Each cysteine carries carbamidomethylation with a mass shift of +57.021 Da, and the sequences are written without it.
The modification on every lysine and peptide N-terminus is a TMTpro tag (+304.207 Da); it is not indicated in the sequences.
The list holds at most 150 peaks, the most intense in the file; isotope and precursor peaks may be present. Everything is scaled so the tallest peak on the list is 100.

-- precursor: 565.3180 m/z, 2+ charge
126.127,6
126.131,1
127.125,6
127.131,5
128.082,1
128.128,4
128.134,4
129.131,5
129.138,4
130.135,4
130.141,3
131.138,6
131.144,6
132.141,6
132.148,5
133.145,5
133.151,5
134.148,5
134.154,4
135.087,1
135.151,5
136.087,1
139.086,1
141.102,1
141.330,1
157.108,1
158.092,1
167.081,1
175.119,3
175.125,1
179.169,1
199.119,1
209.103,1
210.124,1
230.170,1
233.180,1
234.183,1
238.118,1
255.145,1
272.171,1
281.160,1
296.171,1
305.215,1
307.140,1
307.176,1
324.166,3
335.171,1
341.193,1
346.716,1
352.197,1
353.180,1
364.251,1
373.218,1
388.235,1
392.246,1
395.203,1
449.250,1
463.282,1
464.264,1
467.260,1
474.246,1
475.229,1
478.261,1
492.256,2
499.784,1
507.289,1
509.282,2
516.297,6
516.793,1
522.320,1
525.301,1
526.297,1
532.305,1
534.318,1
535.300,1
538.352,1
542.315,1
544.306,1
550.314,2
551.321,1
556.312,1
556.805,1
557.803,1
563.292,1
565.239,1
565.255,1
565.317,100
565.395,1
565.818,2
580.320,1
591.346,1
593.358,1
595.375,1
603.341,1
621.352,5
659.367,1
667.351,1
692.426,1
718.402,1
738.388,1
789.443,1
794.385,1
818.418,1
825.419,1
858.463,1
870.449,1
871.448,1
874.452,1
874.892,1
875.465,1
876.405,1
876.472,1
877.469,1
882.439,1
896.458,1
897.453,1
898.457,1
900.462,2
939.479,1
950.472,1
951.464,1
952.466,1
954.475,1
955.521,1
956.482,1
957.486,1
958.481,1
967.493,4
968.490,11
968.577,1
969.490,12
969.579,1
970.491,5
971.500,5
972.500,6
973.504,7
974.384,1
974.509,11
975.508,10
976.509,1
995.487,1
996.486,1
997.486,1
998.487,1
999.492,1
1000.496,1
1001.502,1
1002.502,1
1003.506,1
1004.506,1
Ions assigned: y1 +R 175.119, y2 +P 272.171, y3 +S(-h2o) 341.193, y5 +PA 509.282, y5(2+) 255.145, y6 +A 580.320, y7 +S 667.351, y8 +A 738.388, b1 +S 392.246, b2 +A 463.282, b3 +S 550.314, b4 +A 621.352, b5 +P 718.402, b6 +A 789.443, b7 +S(-h2o) 858.463, b8 +P 955.521, y1-H2O 157.108, y1-NH3 158.092, y3-NH3 324.166, y4-NH3 395.203, y5-NH3 492.256, y6-NH3 563.292, b3-H2O 532.305, b4-H2O 603.341, a1 364.251, a3 522.320, a4 593.358, parent-H2O(2+) 556.312, parent-NH3(2+) 556.805, parent(2+) 565.317, internal-PAS(-h2o) 238.118, internal-PAS(-h2o)P 335.171, tag ion 305.215, tag reporter 126.127, tag reporter 126.131, tag reporter 127.125, tag reporter 127.131, tag reporter 128.128, tag reporter 128.134, tag reporter 129.131, tag reporter 129.138, tag reporter 130.135, tag reporter 130.141, tag reporter 131.138, tag reporter 131.144, tag reporter 132.141, tag reporter 132.148, tag reporter 133.145, tag reporter 133.151, tag reporter 134.148, tag reporter 134.154, tag reporter 135.151, b3 isotope 551.321, parent(2+) isotope 565.818
Call: SASAPAS(-h2o)PR
Assignment confidence: very likely
Modifications: dehydration on S7; Calculated monoisotopic mass: 1128.6212 Da; Mass error: +0.2 ppm; Source protein: Catenin delta-2 (CTNND2, Q9UQB3); Taxon: Homo sapiens; Order not fixed by the main ion series: none

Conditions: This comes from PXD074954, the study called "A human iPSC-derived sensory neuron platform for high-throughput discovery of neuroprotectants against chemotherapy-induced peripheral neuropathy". Sample source (organism): Homo sapiens. The sample: run type: fraction series; extract: Fe-NTA phosphopeptide enrichment; fraction: 8. Protease: trypsin. The measurements used Orbitrap Ascend as the mass spectrometer and HCD for fragmentation.